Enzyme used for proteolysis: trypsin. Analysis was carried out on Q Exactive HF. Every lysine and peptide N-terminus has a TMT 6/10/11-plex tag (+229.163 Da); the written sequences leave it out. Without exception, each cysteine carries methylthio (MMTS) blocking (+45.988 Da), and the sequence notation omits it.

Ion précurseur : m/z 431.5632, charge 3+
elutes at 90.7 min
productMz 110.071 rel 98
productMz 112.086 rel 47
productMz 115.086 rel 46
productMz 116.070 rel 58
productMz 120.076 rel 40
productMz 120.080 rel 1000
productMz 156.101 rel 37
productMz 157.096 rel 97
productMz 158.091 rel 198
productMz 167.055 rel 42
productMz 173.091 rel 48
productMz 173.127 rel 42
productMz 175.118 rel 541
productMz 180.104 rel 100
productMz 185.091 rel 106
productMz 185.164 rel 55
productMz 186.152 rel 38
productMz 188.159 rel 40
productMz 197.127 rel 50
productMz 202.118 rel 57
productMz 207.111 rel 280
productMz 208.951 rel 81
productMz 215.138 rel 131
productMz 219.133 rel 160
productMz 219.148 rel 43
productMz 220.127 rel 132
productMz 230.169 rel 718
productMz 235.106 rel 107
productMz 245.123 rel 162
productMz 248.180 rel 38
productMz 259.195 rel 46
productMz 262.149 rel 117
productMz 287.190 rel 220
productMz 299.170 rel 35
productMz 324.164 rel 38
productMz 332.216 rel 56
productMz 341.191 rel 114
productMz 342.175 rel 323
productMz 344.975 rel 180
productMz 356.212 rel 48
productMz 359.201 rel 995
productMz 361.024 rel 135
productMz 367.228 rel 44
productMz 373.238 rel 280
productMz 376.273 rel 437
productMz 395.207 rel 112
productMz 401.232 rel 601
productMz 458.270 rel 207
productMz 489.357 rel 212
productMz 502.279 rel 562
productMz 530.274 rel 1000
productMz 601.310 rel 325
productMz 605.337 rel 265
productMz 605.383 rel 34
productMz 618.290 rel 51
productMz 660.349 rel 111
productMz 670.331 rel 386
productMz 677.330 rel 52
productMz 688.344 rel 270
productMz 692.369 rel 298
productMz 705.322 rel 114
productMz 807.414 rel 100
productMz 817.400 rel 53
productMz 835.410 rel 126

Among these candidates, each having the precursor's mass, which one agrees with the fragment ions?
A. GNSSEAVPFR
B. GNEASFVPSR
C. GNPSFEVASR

B, peptide GNEASFVPSR.

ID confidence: 99%
Identified fragments: 112.086: imm(R-NH3) | 120.080: imm(F) | 157.096: int. PS-CO | 158.091: y1-NH3 | 175.118: y1 | 180.104: y3²⁺ | 185.091: int. PS | 197.127: int. VP | 207.111: int. SF-CO | 230.169: cleaved tag | 235.106: int. SF | 245.123: y2-NH3 | 259.195: a1 | 262.149: y2 | 287.190: b1 | 341.191: y3-H2O | 342.175: y3-NH3 | 359.201: y3 | 373.238: a2 | 401.232: b2 | 458.270: y4 | 502.279: a3 | 530.274: b3 | 601.310: b4 | 605.337: y5 | 660.349: a5 | 670.331: b5-H2O | 688.344: b5 | 692.369: y6 | 807.414: a6 | 817.400: b6-H2O | 835.410: b6